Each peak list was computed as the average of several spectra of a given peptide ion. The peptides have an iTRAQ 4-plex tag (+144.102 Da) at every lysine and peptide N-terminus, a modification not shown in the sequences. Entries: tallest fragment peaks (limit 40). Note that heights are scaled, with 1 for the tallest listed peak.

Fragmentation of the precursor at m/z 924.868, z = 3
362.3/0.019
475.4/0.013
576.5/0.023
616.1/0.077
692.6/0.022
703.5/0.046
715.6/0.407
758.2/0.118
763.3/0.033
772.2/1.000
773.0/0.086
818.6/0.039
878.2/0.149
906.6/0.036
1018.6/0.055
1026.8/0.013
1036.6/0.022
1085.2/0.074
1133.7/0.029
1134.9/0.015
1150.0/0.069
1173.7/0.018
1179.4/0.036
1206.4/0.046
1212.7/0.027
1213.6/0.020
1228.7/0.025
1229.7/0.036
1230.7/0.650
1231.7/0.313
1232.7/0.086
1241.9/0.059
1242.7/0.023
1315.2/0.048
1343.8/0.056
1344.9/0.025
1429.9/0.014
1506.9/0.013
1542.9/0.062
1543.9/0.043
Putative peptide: KKFETLSYLPDLSDVELAK 0.99
PTMs: only the fixed ones | Intensity explained: 83% | Cleavages seen: 10 of 18
Annotation: 772.2 (b9++); 1230.7 (y10); 715.6 (b8++); 1231.7 (y10 M+1); 878.2 (b11++); 616.1 (y10++); 1085.2 (b15++); 1150.0 (b16++); 1542.9 (b9); 1241.9 (b18++); 1343.8 (y11); 1018.6 (y8); 1206.4 (b17++); 703.5 (y5); 1543.9 (b9 M+1); 1133.7 (y9); 1212.7 (y10-H2O); 1344.9 (y11 M+1); 1213.6 (y10-H2O M+1); 362.3 (y2); 1429.9 (b8); 1506.9 (y12); 475.4 (y3)

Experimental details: Source species: Arabidopsis thaliana. The spectra were recorded with CID fragmentation. Low-resolution MS/MS; allow 0.5 m/z on fragment masses.